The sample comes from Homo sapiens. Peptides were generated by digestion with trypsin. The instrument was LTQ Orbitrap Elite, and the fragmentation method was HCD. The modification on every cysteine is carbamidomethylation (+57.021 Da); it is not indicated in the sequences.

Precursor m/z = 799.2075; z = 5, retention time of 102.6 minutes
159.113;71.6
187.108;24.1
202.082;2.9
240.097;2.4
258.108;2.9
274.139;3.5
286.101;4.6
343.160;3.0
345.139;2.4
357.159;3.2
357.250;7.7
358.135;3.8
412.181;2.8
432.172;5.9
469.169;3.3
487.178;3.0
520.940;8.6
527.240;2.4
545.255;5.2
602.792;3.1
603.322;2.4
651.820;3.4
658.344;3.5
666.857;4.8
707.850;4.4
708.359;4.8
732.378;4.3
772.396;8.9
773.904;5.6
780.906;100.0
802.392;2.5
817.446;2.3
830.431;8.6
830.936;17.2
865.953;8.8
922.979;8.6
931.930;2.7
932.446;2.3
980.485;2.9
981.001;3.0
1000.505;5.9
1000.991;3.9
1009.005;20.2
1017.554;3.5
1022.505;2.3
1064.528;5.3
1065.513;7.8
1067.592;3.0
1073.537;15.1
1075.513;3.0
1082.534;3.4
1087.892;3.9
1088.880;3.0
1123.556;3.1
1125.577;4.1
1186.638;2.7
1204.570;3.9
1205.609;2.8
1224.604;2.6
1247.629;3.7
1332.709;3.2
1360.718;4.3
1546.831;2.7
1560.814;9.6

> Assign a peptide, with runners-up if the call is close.
SVSSEQLAQFRSLLSNVEGDNAVPMQHNNRPTQPLK (prob. 0.99)

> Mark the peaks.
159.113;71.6 a2
187.108;24.1 b2
202.082;2.9 int SN
240.097;2.4 int EQ-H2O
258.108;2.9 int EQ
274.139;3.5 b3
286.101;4.6 none
343.160;3.0 b4-H2O
345.139;2.4 int SEQ
357.159;3.2 int PMQ
357.250;7.7 y3
358.135;3.8 int GDNA
412.181;2.8 none
432.172;5.9 int SSEQ
469.169;3.3 none
487.178;3.0 none
520.940;8.6 y13+++
527.240;2.4 none
545.255;5.2 none
602.792;3.1 none
603.322;2.4 none
651.820;3.4 b12-H2O++
658.344;3.5 y11-NH3++
666.857;4.8 y11++
707.850;4.4 none
708.359;4.8 b13-H2O++
732.378;4.3 y12++
772.396;8.9 y13-NH3++
773.904;5.6 b14++
780.906;100.0 y13++
802.392;2.5 b8
817.446;2.3 none
830.431;8.6 y14++
830.936;17.2 none
865.953;8.8 y15++
922.979;8.6 y16++
931.930;2.7 none
932.446;2.3 none
980.485;2.9 y17++
981.001;3.0 none
1000.505;5.9 y18-NH3++
1000.991;3.9 none
1009.005;20.2 y18++
1017.554;3.5 none
1022.505;2.3 none
1064.528;5.3 y19-H2O++
1065.513;7.8 b20-H2O++
1067.592;3.0 y9
1073.537;15.1 y19++
1075.513;3.0 none
1082.534;3.4 none
1087.892;3.9 y29+++
1088.880;3.0 none
1123.556;3.1 none
1125.577;4.1 y30+++
1186.638;2.7 y10-H2O
1204.570;3.9 none
1205.609;2.8 none
1224.604;2.6 none
1247.629;3.7 none
1332.709;3.2 y11
1360.718;4.3 none
1546.831;2.7 b14
1560.814;9.6 y13

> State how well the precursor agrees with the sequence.
Against the calculated m/z of 799.2067, the error is +1.0 ppm.

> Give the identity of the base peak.
Assignment for m/z 780.906: y13++, i.e. the last 13 residues (PMQHNNRPTQPLK), charge 2+.

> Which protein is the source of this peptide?
Carbonic anhydrase 1 (CA1, P00915), residues 218 to 253.